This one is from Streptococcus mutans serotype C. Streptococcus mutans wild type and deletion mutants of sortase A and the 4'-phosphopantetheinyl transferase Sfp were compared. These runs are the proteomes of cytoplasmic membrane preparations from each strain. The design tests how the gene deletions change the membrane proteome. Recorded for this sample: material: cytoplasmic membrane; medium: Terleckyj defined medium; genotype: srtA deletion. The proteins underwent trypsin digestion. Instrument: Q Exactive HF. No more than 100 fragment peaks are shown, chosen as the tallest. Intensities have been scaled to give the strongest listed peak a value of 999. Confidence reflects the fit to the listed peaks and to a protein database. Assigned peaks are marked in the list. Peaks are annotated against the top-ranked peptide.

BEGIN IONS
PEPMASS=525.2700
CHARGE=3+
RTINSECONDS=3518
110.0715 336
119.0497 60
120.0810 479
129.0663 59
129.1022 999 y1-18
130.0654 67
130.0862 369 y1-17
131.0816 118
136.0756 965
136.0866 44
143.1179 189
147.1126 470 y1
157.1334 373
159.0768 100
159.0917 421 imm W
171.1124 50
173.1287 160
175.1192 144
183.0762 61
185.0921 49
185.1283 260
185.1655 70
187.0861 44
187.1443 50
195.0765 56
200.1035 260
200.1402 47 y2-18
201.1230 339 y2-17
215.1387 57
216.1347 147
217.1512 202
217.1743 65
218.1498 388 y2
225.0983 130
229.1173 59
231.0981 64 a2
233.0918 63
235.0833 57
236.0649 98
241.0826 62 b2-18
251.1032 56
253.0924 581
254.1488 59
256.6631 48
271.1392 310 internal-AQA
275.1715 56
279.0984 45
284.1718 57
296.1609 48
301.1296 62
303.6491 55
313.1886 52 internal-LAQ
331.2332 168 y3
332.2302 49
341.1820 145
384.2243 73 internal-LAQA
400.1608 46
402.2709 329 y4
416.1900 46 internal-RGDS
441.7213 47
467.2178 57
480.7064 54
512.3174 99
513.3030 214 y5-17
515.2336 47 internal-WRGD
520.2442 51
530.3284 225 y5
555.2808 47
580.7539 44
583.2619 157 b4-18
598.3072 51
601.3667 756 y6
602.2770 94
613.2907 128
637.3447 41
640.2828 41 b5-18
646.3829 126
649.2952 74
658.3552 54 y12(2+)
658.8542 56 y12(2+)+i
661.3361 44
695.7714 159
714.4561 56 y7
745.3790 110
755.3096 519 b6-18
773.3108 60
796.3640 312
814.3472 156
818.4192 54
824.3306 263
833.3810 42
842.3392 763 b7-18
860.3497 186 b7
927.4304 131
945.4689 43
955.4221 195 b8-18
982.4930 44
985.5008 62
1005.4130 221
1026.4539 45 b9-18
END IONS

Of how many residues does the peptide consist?
14 residues in total.

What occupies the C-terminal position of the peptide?
Lysine, K.

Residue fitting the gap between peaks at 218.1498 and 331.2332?
The step is 113.0834; leucine or isoleucine (L/I) has residue mass 113.0841 and matches it.

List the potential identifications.
EEWRGDSLAQALAK
Certainty: 99%